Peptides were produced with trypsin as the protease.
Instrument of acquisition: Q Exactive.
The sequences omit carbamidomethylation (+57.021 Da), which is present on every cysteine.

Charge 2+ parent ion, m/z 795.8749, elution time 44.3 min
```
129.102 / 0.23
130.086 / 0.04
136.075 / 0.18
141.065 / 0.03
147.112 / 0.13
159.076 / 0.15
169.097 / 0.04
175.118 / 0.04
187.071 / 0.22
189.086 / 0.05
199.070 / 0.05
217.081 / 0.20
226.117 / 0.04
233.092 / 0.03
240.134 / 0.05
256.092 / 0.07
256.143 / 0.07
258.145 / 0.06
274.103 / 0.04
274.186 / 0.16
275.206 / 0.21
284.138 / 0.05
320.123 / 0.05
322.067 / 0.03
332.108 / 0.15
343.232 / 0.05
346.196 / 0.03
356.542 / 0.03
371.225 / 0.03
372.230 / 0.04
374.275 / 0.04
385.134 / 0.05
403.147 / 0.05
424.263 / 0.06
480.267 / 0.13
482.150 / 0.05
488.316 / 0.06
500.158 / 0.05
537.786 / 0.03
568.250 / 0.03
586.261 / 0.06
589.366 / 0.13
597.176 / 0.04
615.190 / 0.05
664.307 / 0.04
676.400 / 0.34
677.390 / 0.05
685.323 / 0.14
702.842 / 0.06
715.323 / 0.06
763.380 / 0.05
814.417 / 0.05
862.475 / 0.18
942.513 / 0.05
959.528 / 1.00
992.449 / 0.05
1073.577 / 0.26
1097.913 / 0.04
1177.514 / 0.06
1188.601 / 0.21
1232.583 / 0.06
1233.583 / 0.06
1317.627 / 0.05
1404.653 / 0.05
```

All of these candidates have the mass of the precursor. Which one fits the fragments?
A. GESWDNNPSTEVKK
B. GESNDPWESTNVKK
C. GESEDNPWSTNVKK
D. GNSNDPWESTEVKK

GESEDNPWSTNVKK, option C. b and y ion matches: 8 for A, 11 for B, 17 for C and 3 for D.

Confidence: very high, 99%
Assigned peaks:
  129.102 y1-H2O
  130.086 y1-NH3
  147.112 y1
  159.076 a2
  187.071 b2
  189.086 int ST
  199.070 int ES-H2O
  217.081 int ES
  256.092 b3-H2O
  256.143 int PW-CO
  274.103 b3
  275.206 y2
  284.138 int PW
  332.108 int SED
  374.275 y3
  385.134 b4-H2O
  403.147 b4
  480.267 y8++
  488.316 y4
  500.158 b5-H2O
  586.261 int PWSTN
  589.366 y5
  615.190 b6-NH3
  676.400 y6
  702.842 y12++
  862.475 y7
  942.513 y8-NH3
  959.528 y8
  1073.577 y9
  1188.601 y10
  1317.627 y11
  1404.653 y12